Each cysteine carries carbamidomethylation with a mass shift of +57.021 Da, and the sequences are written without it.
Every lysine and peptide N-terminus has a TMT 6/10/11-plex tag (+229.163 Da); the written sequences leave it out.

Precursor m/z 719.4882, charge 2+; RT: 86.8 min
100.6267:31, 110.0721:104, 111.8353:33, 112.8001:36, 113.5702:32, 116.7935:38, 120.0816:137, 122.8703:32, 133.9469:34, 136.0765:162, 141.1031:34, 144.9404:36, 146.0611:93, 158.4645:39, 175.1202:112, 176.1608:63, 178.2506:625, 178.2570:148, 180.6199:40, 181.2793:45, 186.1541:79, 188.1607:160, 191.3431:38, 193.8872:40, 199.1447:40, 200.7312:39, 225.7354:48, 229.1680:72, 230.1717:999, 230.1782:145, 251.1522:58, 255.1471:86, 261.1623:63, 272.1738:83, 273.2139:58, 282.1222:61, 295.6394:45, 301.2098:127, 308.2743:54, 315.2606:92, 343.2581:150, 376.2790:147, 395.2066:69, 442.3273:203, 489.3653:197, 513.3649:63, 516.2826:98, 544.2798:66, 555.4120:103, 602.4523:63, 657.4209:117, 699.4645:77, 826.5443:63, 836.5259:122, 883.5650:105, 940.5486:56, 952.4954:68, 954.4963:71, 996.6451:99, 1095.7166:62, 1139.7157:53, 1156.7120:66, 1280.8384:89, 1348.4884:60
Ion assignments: y1 = 376.2790 | y2 = 489.3653 | y3 = 602.4523 | y5 = 826.5443 | y6 = 883.5650 | y7 = 996.6451 | y8 = 1095.7166 | b1 = 343.2581 | b2 = 442.3273 | b3 = 555.4120 | b5 = 699.4645 | b6 = 836.5259 | a1 = 315.2606 | internal GSH = 282.1222 | internal IGSH = 395.2066 | immonium H = 110.0721 | cleaved tag = 230.1717
Peptide call: IVIGSHILK, near certain
Chemical formula: C62[13C]8H122N14[15N]2O15
Intensity explained: 42%
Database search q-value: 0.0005
Order not fixed by the main ion series: none

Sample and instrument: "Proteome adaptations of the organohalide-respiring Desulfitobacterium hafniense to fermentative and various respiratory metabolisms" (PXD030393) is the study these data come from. This one is from Desulfitobacterium hafniense DCB-2. The sample: strain: DCB-2; material: cells; extract: OFF-Gel peptide fraction; fraction: 12. The protease here was trypsin. For these measurements the instrument was Orbitrap Fusion Lumos and fragmentation was done by HCD.